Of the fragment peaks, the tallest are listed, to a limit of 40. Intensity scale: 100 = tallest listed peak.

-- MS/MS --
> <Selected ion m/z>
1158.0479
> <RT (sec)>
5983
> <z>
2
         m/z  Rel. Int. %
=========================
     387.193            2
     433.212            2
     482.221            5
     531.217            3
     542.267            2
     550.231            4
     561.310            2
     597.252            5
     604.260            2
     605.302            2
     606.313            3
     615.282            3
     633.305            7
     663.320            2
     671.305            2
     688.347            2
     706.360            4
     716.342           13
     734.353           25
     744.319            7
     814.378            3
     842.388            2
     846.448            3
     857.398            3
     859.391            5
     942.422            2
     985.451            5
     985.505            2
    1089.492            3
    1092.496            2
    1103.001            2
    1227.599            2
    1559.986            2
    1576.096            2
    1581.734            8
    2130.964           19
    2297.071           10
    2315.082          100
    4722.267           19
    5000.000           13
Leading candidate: LAWDFTPEQLEQLFDC[Carbamidomethyl]FR
Chance of being right: 99%
Error: +3.6 ppm; Explained intensity: 70%; Cleavages seen: 9 of 17; Precursor neutral mass: 2314.081 Da; Order taken from the database: L1-A2, W3-F5, P7-Q9, L10-E11, C16-R18
Fragment annotation:
2315.082: parent
734.353: b6
2130.964: y16
716.342: b6-H2O
1581.734: y12
744.319: y5
633.305: b5
985.451: y7
482.221: y3
597.252: y4
706.360: a6
550.231: int WDFT
857.398: y6
615.282: b5-H2O
1227.599: y9
942.422: b8-H2O
1092.496: y17-H2O 2+

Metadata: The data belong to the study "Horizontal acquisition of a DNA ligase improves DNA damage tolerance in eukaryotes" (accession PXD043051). Sample organism: Adineta vaga. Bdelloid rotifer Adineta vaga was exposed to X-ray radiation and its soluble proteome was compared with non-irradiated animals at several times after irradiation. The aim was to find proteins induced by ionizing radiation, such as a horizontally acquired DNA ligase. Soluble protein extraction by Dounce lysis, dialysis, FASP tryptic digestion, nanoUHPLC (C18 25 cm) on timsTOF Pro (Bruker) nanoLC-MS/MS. Sample details: material: whole animal soluble protein extract. Cleaved with trypsin. Instrument: timsTOF Pro.